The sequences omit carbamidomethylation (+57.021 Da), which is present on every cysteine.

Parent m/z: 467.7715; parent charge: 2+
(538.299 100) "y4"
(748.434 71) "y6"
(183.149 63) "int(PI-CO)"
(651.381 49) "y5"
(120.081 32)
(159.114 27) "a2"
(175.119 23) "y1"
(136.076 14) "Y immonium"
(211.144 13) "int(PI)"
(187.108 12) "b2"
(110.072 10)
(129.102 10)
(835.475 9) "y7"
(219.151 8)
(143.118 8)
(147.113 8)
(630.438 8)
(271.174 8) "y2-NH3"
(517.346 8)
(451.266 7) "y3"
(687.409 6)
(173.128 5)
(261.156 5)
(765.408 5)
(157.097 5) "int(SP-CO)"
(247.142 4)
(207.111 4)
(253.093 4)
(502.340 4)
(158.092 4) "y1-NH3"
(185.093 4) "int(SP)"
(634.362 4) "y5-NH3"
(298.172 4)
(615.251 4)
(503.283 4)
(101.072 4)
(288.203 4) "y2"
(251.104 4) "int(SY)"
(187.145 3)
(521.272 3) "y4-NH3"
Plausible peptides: {"VSPISYLR": "99%"}
Modifications: none | Mass error: +0.1 ppm | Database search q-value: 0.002 | Species: Rattus norvegicus | Stretches of unproven order: none

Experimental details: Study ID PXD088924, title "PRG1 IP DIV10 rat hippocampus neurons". The sample was sourced from Rattus norvegicus. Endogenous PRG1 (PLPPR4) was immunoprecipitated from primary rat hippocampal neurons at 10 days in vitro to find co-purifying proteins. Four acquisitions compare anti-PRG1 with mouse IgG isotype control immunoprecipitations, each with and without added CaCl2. Recorded for this sample: material: primary hippocampal neurons, immunoprecipitate; time: 10 days in vitro. Protease used: trypsin. The mass spectrometer used for acquisition was Q Exactive HF-X. Multiply charged fragments may be listed at their singly charged m/z, since the data were charge-deconvoluted.